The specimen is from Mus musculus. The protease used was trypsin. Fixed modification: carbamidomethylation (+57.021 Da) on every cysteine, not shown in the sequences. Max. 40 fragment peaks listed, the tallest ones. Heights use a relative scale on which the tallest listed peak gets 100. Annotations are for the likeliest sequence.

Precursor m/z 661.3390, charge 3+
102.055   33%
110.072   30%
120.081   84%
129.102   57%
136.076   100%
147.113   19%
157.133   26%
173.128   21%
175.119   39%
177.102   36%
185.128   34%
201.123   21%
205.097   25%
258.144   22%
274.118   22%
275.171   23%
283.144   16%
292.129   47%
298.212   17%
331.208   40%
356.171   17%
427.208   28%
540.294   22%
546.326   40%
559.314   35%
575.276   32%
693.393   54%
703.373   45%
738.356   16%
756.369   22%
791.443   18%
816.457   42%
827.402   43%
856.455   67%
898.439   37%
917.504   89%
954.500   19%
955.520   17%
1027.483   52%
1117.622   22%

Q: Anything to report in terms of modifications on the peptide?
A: No, nothing to report.

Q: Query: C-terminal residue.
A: K = lysine.

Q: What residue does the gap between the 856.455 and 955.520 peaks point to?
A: Observed difference: 99.065. Matching residue: valine (V). Residue mass: 99.068.

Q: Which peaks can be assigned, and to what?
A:
y1+ +K: 147.113
y2+ +Q: 275.171
y5+ +SAI: 546.326
y6+ +F: 693.393
y7+ +Y: 856.455
y8+ +V: 955.520
b3+ +AFH: 356.171
b4+ +A: 427.208
b5+ +L: 540.294
b7+ +SE: 756.369
b8+ +A: 827.402
b9+ +A: 898.439
b10+ +E: 1027.483
y1-H2O+: 129.102
y2-NH3+: 258.144
b7-H2O+: 738.356
AL-CO internal: 157.133
LS-CO internal: 173.128
AL internal: 185.128
LS internal: 201.123
imm(E): 102.055
imm(H): 110.072
imm(F): 120.081
imm(Y): 136.076

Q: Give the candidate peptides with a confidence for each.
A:
- AFHALSEAAEVYFSAIQK [99%]

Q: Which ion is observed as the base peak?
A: m/z 136.076: imm(Y), the immonium ion of tyrosine.

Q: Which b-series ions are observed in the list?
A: b3, b4, b5, b7, b8, b9 and b10.

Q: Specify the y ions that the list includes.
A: y1, y2, y5, y6, y7 and y8.